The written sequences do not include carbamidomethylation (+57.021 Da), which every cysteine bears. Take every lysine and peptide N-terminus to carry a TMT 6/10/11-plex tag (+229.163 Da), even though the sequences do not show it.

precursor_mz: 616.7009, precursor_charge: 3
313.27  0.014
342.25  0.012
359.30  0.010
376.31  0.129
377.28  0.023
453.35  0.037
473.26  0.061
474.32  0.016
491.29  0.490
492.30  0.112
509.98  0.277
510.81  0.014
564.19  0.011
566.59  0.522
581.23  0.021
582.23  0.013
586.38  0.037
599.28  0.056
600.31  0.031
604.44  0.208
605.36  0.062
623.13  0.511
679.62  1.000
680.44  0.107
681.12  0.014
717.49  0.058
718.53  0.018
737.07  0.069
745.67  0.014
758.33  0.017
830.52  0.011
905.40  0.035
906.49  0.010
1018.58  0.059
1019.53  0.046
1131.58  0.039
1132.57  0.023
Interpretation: NAVDEFLLLLDK
Confidence: 99%
Alternative assignments: nothing close
Mods: only the fixed ones
Formula: C80[13C]8H144N16[15N]2O24
Calculated mass: 1847.0810 Da
Cleavages seen: 6 of 11
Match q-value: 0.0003
Protein match: Mucosa-associated lymphoid tissue lymphoma translocation protein 1 (MALT1, Q9UDY8)
Taxon: Homo sapiens
Observed mass: 1847.081 Da
Fragment assignments:
313.27  0.014 [unknown]
342.25  0.012 [unknown]
359.30  0.010 [unknown]
376.31  0.129 [y1]
377.28  0.023 [y1 iso1]
453.35  0.037 [b6++]
473.26  0.061 [y2-H2O]
474.32  0.016 [y2-H2O iso1]
491.29  0.490 [y2]
492.30  0.112 [y2 iso1]
509.98  0.277 [b7++]
510.81  0.014 [unknown]
564.19  0.011 [unknown]
566.59  0.522 [b8++]
581.23  0.021 [unknown]
582.23  0.013 [unknown]
586.38  0.037 [y3-H2O]
599.28  0.056 [unknown]
600.31  0.031 [unknown]
604.44  0.208 [y3]
605.36  0.062 [y3 iso1]
623.13  0.511 [b9++]
679.62  1.000 [b10++]
680.44  0.107 [unknown]
681.12  0.014 [unknown]
717.49  0.058 [unknown]
718.53  0.018 [unknown]
737.07  0.069 [b11++]
745.67  0.014 [unknown]
758.33  0.017 [unknown]
830.52  0.011 [unknown]
905.40  0.035 [b6]
906.49  0.010 [b6 iso1]
1018.58  0.059 [b7]
1019.53  0.046 [b7 iso1]
1131.58  0.039 [b8]
1132.57  0.023 [b8 iso1]

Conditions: The material is from Homo sapiens. Experimental condition: fraction: 18. The protease here was trypsin. Spectra were recorded on Orbitrap Fusion Lumos using CID fragmentation. Fragment tolerance: 0.5 m/z.